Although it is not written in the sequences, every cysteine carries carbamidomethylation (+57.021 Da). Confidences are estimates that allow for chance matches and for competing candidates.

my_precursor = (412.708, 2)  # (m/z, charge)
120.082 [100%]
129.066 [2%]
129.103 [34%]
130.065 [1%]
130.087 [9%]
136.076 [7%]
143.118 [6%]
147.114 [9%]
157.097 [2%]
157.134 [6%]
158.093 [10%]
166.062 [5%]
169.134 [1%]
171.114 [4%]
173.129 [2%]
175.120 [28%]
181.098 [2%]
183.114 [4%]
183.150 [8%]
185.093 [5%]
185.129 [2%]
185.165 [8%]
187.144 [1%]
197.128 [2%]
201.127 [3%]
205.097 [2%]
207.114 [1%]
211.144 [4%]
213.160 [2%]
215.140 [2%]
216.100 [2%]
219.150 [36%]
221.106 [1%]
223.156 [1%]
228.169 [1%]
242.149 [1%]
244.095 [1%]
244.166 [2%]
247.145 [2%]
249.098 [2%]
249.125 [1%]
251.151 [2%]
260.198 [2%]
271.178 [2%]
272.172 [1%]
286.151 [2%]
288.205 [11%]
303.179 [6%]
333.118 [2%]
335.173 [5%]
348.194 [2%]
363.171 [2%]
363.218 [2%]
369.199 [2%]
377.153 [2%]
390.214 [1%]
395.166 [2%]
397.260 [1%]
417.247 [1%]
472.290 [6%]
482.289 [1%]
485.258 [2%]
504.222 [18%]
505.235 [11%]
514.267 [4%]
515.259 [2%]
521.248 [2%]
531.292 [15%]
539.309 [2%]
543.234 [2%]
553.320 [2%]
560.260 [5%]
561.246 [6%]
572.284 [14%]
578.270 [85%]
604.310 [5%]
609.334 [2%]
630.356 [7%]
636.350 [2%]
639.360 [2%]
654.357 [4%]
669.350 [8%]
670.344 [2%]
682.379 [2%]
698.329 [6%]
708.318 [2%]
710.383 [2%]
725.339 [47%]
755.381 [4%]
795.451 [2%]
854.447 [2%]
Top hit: VFGW[Dioxidation]GAR (likely)
Measured neutral mass: 823.401 Da
Explained peaks:
175.120  y1
303.179  y3
521.248  y4
578.270  y5
725.339  y6
363.171  y6++
247.145  b2
158.093  y1-NH3
708.318  y6-NH3
504.222  b4-H2O
561.246  b5-H2O
219.150  a2
129.066  int. GA
205.097  int. FG
333.118  int. GW[Dioxidation]G
120.082  imm(F)

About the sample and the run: The sample was taken from Arabidopsis thaliana. Sample details: strain: Col-0; genotype: wild type; material: seedlings (cotyledons); treatment: lincomycin; time: 6 days after sowing; extract: soluble protein fraction. Peptides were generated by digestion with trypsin. Mass spectrometer: Q Exactive.